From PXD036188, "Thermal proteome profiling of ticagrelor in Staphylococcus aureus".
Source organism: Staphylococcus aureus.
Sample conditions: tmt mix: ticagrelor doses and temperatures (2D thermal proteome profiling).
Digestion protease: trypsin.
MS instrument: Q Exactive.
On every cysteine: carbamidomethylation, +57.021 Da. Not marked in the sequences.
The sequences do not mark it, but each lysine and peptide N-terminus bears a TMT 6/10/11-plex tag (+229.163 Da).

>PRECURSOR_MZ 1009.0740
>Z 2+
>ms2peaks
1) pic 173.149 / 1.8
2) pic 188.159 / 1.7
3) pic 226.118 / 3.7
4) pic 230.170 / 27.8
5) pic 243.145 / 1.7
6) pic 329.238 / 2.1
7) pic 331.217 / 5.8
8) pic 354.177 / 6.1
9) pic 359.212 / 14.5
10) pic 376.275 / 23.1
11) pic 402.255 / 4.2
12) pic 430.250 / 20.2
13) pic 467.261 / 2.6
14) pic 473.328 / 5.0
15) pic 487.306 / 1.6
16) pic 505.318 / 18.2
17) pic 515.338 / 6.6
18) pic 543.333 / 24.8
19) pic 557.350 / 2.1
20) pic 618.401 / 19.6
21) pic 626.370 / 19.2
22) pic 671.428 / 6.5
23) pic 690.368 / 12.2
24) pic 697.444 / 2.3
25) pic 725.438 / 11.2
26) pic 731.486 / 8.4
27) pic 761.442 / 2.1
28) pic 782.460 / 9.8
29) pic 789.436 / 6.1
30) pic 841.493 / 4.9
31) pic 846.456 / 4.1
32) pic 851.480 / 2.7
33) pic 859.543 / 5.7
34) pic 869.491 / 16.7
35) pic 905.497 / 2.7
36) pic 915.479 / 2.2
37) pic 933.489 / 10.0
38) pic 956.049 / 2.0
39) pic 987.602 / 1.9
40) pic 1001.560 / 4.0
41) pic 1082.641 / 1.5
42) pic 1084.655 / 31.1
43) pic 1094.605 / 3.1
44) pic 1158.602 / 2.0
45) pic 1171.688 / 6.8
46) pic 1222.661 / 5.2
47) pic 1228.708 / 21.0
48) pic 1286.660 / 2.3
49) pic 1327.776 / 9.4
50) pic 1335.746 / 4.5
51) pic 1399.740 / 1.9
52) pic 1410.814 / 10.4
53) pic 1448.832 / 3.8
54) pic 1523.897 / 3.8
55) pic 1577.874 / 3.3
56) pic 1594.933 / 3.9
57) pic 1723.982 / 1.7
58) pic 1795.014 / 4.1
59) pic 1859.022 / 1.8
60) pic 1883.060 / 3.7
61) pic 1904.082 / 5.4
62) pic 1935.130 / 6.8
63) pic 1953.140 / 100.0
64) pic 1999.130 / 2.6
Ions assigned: PQ internal 226.12 | intact tag 230.17 | a1 331.22 | PQQ internal 354.18 | b1 359.21 | y1 376.28 | a2 402.26 | b2 430.25 | PQQI internal 467.26 | y2-H2O 487.31 | y2 505.32 | a3 515.34 | b3 543.33 | y3 618.40 | b4-CH4SO 626.37 | b4 690.37 | b5-CH4SO 725.44 | y4 731.49 | a5 761.44 | b6-CH4SO 782.46 | b5 789.44 | b6 846.46 | y5 859.54 | b7-CH4SO 869.49 | a7 905.50 | b7-H2O 915.48 | b7 933.49 | y6 987.60 | y7 1084.66 | b9-CH4SO 1094.61 | b9 1158.60 | y8 1171.69 | b10-CH4SO 1222.66 | y9 1228.71 | b10 1286.66 | y10 1327.78 | b11-CH4SO 1335.75 | b11 1399.74 | y11-CH4SO 1410.81 | b12-CH4SO 1448.83 | y12-CH4SO 1523.90 | b13-CH4SO 1577.87 | y13-CH4SO 1594.93
Proposed peptide: EALM[Oxidation]VGSPQQIIEK
Chance of being right: 0.99
Modifications: oxidation on M4
Chemical formula: C83[13C]8H155N19[15N]2O27S
Calculated monoisotopic mass: 2016.1331 Da
Precursor mass error: +0.2 ppm
Explained intensity: 71%
Cleavages seen: 13 of 13
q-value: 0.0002
Observed mass: 2016.133 Da
Order not shown by the fragments: none